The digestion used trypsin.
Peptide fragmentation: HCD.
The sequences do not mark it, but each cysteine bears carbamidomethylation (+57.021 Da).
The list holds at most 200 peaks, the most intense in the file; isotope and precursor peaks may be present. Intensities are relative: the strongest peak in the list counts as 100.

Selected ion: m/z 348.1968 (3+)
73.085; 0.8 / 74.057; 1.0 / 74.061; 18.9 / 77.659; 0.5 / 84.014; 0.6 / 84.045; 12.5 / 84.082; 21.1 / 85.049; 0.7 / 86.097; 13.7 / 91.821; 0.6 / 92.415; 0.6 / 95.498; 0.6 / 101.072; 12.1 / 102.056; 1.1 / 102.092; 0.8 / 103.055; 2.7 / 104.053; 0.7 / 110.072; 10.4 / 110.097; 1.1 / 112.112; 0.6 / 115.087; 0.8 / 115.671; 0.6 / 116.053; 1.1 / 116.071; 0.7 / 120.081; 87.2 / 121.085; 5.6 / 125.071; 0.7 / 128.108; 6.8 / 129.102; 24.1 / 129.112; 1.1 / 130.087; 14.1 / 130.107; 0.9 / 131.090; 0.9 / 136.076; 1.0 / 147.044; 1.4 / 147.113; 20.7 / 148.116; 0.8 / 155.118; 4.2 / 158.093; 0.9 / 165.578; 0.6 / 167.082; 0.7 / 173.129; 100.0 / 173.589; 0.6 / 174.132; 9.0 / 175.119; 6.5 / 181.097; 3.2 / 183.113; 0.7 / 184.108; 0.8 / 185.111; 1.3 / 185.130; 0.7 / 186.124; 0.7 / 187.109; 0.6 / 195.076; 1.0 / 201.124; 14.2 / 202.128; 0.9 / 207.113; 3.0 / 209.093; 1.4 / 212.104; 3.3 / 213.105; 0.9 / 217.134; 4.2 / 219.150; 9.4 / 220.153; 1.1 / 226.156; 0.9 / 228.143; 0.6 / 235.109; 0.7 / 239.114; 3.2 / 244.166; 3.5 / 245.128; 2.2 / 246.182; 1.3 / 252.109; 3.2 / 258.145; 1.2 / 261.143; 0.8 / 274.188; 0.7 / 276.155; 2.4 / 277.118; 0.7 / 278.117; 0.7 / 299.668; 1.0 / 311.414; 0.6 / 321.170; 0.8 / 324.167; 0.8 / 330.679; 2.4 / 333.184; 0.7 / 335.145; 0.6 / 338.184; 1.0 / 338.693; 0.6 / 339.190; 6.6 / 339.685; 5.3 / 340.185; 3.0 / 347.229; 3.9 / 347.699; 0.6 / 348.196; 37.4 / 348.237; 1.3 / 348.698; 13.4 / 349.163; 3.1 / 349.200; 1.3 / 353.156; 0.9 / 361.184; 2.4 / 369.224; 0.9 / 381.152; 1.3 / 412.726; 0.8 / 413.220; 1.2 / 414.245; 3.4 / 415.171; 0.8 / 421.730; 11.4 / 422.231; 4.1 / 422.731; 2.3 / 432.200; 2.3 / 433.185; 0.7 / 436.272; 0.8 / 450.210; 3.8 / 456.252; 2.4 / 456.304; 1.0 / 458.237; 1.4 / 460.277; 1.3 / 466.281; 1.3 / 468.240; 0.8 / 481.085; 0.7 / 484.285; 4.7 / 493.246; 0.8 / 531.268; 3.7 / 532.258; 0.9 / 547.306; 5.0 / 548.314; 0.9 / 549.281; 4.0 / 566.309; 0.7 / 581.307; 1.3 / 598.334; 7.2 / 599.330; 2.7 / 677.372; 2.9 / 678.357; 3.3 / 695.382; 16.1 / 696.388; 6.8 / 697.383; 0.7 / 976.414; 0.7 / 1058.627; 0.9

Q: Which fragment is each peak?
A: 74.061 y1^2+ | 84.082 immonium K-17 | 110.072 immonium H | 120.081 immonium F | 121.085 immonium F isotope | 129.102 y1-18 | 130.087 y1-17 | 130.107 y1-18 isotope | 131.090 y1-17 isotope | 147.113 y1 | 148.116 y1 isotope | 173.129 a2 | 174.132 a2 isotope | 183.113 b2-18 | 184.108 int PN-28 | 201.124 b2 | 202.128 b2 isotope | 212.104 int PN | 213.105 int PN isotope | 217.134 int FP-28 | 239.114 int HT | 245.128 int FP | 246.182 y2 | 252.109 int NH | 299.668 y5^2+ | 335.145 int NHT-18 | 338.184 int HTV | 339.190 y6-18^2+ | 339.685 y6-17^2+ | 340.185 y6-17^2+ isotope | 348.196 precursor^3+ | 349.163 int PNH | 353.156 int NHT | 412.726 y7-18^2+ | 413.220 y7-17^2+ | 421.730 y7^2+ | 422.231 y7^2+ isotope | 422.731 y7^2+ 2nd isotope | 450.210 int PNHT | 466.281 y4-18 | 484.285 y4 | 549.281 int PNHTV | 581.307 y5-17 | 598.334 y5 | 677.372 y6-18 | 678.357 y6-17 | 695.382 y6 | 696.388 y6 isotope

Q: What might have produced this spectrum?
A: TVFPNHTVK - strong

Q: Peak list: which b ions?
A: b2.

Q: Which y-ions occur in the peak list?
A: y1, y2, y4, y5, y6 and y7.

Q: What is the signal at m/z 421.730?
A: mz=421.730; ion=y7^2+; description=the last 7 residues (FPNHTVK), charge 2+

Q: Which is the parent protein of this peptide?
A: AT-rich interactive domain-containing protein 2 (ARID2, Q68CP9), residues 573 to 581.